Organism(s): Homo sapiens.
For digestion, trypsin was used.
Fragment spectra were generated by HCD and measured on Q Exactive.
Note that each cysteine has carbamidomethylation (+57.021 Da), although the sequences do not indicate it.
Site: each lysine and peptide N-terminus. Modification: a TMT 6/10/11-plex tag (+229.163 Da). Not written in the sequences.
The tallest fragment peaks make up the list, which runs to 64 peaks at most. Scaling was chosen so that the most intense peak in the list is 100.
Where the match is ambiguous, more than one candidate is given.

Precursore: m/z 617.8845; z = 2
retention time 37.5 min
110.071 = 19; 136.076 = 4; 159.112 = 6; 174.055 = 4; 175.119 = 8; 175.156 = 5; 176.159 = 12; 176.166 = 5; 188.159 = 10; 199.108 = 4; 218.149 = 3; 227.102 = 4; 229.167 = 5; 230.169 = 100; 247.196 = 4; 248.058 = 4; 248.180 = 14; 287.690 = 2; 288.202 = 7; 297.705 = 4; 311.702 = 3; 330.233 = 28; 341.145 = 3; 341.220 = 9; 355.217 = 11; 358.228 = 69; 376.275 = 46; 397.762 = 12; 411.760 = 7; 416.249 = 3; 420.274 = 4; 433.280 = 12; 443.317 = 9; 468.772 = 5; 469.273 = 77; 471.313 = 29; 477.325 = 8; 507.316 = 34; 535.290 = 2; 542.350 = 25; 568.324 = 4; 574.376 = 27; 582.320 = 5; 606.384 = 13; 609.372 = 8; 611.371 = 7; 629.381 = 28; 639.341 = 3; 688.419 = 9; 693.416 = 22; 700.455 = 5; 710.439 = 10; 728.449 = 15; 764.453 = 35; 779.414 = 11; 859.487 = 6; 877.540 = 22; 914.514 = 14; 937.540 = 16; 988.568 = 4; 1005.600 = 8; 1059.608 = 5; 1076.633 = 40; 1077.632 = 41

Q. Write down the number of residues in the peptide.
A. A total of 7 residues.

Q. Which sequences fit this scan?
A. QIASVMK 99%

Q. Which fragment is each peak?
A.
y1: 376.275
y2: 507.316
y3: 606.384
y4: 693.416
y5: 764.453
y6: 877.540
b1: 358.228
b2: 471.313
b3: 542.350
b4: 629.381
b5: 728.449
b6: 859.487
b4-H2O: 611.371
b5-H2O: 710.439
a1: 330.233
a2: 443.317
a5: 700.455
precursor-NH3²⁺: 609.372
whole tag: 230.169

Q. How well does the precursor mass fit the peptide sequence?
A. The theoretical m/z is 617.8833, which gives an error of +1.9 ppm.